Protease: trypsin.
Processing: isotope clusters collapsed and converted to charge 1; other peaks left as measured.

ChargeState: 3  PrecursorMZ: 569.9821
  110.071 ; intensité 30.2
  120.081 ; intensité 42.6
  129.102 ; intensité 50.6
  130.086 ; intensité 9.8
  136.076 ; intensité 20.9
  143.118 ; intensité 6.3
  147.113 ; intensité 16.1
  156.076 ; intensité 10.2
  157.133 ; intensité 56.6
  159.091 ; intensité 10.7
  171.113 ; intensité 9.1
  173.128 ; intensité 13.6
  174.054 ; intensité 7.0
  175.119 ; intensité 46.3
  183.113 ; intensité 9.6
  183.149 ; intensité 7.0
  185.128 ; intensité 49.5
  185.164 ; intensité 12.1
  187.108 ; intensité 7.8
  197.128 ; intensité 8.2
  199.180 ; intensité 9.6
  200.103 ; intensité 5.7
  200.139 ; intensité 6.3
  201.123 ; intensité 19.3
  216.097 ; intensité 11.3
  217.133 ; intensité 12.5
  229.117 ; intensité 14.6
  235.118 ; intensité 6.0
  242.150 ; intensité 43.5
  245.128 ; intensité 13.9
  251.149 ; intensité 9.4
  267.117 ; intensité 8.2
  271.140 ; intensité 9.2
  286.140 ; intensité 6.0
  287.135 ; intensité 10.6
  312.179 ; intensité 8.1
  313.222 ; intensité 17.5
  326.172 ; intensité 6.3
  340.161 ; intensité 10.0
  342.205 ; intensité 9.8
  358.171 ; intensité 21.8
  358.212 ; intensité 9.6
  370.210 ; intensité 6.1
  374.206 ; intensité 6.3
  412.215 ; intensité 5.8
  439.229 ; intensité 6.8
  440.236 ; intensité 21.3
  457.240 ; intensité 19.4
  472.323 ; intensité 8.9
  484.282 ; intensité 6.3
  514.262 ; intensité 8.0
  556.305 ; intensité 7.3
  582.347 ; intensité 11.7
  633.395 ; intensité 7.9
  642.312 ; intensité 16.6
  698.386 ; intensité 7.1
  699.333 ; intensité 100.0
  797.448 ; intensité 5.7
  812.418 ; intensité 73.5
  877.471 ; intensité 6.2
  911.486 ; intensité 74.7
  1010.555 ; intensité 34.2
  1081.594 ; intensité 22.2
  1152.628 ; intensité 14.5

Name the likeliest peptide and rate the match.
LAGVSGAAAVVLGAMGAHR
ID confidence: high, 99%

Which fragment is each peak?
175.119 [y(1)] | 312.179 [y(2)] | 440.236 [y(4)] | 286.140 [y(5)^2] | 642.312 [y(6)] | 699.333 [y(7)] | 812.418 [y(8)] | 911.486 [y(9)] | 1010.555 [y(10)] | 1081.594 [y(11)] | 1152.628 [y(12)] | 185.128 [b(2)] | 242.150 [b(3)] | 556.305 [b(7)] | 698.386 [b(9)] | 797.448 [b(10)] | 157.133 [a(2)] | 143.118 [int AV-28] | 171.113 [int AV] | 187.108 [int VS] | 200.103 [int GAA] | 216.097 [int SGA] | 271.140 [int GAAA] | 287.135 [int SGAA] | 110.071 [imm H]

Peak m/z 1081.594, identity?
The peak at m/z 1081.594 is assigned to y(11), which represents the last 11 residues (AVVLGAMGAHR), charge 1+.

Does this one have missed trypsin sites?
Count: 0.

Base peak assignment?
The ion at m/z 699.333 is y(7), corresponding to the last 7 residues (GAMGAHR), charge 1+.